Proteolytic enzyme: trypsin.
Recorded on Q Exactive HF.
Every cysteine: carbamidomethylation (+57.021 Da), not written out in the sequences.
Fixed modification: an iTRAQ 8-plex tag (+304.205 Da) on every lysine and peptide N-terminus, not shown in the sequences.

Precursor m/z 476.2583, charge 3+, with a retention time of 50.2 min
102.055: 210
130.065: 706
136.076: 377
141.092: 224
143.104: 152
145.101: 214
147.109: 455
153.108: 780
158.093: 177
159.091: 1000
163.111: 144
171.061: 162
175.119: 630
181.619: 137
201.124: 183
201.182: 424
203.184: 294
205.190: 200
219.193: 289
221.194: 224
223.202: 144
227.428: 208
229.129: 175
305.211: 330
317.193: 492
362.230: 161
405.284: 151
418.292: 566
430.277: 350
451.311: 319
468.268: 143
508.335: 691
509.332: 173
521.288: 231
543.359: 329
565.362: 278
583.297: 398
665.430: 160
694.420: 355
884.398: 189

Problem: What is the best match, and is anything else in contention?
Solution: {"YDWDLLAAR": 0.99}

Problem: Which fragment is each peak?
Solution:
Imm-Y	136.08
y1-NH3	158.09
Imm-W	159.09
y1	175.12
y2-NH3	229.13
cleaved tag	305.21
y3	317.19
y4	430.28
b1	468.27
y5	543.36
b2	583.30
b4	884.40

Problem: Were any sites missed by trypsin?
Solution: Zero.

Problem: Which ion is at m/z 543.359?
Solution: m/z 543.359: y5, the last 5 residues (LLAAR), charge 1+.

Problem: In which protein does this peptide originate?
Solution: 116 kDa U5 small nuclear ribonucleoprotein component (A0A8C2Y361), residues 748 to 756; it is shared, with other genes numbering 5.